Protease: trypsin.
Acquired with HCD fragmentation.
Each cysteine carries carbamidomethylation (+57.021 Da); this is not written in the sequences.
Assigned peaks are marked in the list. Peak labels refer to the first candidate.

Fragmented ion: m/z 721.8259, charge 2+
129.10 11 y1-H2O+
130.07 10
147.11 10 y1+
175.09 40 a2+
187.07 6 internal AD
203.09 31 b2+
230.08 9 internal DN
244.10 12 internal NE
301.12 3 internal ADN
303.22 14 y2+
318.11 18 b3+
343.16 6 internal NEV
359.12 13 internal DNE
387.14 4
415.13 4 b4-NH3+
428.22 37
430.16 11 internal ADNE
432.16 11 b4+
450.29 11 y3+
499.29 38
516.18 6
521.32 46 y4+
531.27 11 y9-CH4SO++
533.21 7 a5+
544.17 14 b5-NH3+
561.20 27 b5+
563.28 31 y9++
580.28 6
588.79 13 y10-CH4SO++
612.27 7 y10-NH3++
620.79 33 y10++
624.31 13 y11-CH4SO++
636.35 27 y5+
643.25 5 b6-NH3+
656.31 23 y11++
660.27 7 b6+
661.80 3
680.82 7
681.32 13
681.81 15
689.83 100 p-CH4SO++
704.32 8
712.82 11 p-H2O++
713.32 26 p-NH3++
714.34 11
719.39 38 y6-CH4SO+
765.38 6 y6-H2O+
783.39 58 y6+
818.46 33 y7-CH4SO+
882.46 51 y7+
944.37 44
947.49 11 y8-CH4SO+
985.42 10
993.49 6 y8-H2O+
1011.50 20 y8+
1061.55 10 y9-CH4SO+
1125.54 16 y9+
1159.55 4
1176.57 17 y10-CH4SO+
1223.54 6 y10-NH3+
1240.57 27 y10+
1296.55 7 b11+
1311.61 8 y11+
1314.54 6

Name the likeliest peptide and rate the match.
MADNEVM[Oxidation]DAFRK
Chance of being right: 0.99
Other possibilities: none

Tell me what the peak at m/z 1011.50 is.
m/z 1011.50 represents y8+, namely the last 8 residues (EVMDAFRK), charge 1+.